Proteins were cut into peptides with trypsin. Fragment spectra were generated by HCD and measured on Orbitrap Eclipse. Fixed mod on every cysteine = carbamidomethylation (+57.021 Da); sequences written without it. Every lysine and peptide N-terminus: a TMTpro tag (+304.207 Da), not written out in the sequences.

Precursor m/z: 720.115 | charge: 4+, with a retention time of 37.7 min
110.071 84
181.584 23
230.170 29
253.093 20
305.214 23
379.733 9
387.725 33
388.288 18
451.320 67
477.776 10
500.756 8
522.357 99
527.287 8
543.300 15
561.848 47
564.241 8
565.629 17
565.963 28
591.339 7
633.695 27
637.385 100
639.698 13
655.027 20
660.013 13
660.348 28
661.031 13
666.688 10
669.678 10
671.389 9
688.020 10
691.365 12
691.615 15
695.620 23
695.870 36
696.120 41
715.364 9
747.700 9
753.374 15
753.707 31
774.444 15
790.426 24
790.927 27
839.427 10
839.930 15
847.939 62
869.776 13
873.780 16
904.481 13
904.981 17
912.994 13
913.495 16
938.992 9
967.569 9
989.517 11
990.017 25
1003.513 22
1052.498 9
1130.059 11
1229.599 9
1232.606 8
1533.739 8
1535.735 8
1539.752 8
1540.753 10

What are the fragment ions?
mz,ion
451.320,y(1)
522.357,y(2)
637.385,y(3)
774.444,y(4)
387.725,y(4)(2+)
561.848,b(4)(2+)
790.426,b(8)(2+)
527.287,b(8)(3+)
847.939,b(9)(2+)
565.629,b(9)(3+)
904.481,b(10)(2+)
1052.498,b(12)(2+)
543.300,y(7)-H3PO4(2+)
839.427,b(9)-NH3(2+)
938.992,b(11)-H3PO4(2+)
1003.513,b(12)-H3PO4(2+)
695.620,parent-H3PO4(4+)
253.093,internal HD
110.071,immonium H
305.214,intact tag
565.963,b(9)(3+) isotope
695.870,parent-H3PO4(4+) isotope
696.120,parent-H3PO4(4+) 2nd isotope
790.927,b(8)(2+) isotope
839.930,b(9)-NH3(2+) isotope
904.981,b(10)(2+) isotope

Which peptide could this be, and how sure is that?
{"RKNDNNNDDIS(+79.97)EHDAK": "99%"}

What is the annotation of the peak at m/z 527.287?
The peak at m/z 527.287 comes from b(8)(3+), that is, the first 8 residues (RKNDNNND), charge 3+.